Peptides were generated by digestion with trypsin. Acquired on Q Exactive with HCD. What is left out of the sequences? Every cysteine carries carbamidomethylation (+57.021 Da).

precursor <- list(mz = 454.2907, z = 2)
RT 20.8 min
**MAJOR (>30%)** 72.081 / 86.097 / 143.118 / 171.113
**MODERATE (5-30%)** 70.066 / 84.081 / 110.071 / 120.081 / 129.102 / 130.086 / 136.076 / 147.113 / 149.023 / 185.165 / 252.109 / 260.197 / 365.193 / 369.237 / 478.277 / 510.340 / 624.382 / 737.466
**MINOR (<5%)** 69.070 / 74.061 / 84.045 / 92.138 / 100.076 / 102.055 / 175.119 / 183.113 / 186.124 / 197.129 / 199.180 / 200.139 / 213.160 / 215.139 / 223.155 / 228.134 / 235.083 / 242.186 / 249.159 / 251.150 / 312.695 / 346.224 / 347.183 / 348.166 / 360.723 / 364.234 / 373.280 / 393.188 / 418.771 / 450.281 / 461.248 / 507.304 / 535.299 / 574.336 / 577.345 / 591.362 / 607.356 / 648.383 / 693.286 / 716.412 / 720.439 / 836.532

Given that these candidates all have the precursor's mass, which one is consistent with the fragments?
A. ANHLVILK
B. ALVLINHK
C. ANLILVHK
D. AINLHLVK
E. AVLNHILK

E, peptide AVLNHILK.

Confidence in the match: 99%
Matched peaks:
147.113 → y1
260.197 → y2
373.280 → y3
510.340 → y4
624.382 → y5
312.695 → y5++
737.466 → y6
369.237 → y6++
836.532 → y7
418.771 → y7++
171.113 → b2
535.299 → b5
648.383 → b6
129.102 → y1-H2O
130.086 → y1-NH3
242.186 → y2-H2O
607.356 → y5-NH3
720.439 → y6-NH3
360.723 → y6-NH3++
143.118 → a2
507.304 → a5
185.165 → int(VL-CO)
200.139 → int(LN-CO)
213.160 → int(VL)
223.155 → int(HI-CO)
228.134 → int(LN)
251.150 → int(HI)
252.109 → int(NH)
364.234 → int(HIL)
365.193 → int(LNH)
478.277 → int(LNHI)
72.081 → immonium V
84.081 → immonium K-NH3
86.097 → immonium L/I
110.071 → immonium H